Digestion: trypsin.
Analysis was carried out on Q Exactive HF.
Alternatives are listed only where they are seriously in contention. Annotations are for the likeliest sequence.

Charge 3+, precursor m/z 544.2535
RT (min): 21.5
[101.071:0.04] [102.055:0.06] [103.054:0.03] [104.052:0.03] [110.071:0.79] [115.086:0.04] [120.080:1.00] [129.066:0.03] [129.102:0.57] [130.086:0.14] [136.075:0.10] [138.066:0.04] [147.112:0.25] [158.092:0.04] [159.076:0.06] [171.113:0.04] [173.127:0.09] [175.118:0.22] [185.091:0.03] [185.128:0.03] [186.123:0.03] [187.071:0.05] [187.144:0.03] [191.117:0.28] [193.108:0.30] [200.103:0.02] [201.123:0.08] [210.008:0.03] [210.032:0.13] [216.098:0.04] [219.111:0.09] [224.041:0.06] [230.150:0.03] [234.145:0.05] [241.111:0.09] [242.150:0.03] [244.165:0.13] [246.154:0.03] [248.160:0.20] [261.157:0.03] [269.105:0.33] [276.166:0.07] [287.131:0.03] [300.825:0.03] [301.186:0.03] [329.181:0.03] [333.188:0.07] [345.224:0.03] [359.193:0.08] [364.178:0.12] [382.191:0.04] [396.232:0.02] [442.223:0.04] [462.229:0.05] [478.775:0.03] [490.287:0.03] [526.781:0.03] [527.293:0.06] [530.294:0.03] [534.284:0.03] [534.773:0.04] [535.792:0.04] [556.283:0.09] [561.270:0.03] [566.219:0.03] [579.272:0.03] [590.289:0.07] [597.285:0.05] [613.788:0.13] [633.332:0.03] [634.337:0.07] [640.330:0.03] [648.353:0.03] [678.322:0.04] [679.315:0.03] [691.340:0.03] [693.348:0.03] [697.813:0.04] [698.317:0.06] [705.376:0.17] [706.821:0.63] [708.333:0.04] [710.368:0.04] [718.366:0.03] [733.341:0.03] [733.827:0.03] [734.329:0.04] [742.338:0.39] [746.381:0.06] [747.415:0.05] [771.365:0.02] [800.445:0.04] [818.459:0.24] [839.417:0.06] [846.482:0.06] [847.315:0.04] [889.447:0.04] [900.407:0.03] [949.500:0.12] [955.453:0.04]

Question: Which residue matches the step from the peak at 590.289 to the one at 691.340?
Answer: Measured gap 101.051 versus residue mass 101.048: a match to threonine (T).

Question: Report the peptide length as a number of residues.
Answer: Its length is 14 residues.

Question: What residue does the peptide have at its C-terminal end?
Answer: That is arginine (R).

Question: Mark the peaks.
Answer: y1 +R (175.118), y2 +A (246.154), y3 +S (333.188), y4 +E (462.229), y5 +Q (590.289), y6 +T (691.340), y8 +YT (955.453), y9^2 +R (556.283), y10^2 +D (613.788), y11^2 +E (678.322), y12^2 +G (706.821), y13^2 +A (742.338), b2 +FA (219.111), y1-NH3 (158.092), y5-NH3^2 (287.131), y12-H2O^2 (697.813), y12-NH3^2 (698.317), y13-H2O^2 (733.341), y13-NH3^2 (733.827), a2 (191.117), immonium Q (101.071), immonium E (102.055), immonium F (120.080), immonium Y (136.075), y13-NH3^2 13C (734.329)

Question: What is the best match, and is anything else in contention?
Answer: FAGEDRYTTQESAR
Estimated confidence: secure
Runners-up: none
Probably co-isolated: HMIGGTLETK, 2+, precursor 543.78. Ions: y1 (147.112), y2 (248.160), b2 (269.105), b3 (382.191), y4 (490.287), y6 (648.353), y7 (705.376), b7 (710.368), y8 (818.459), y9 (949.500)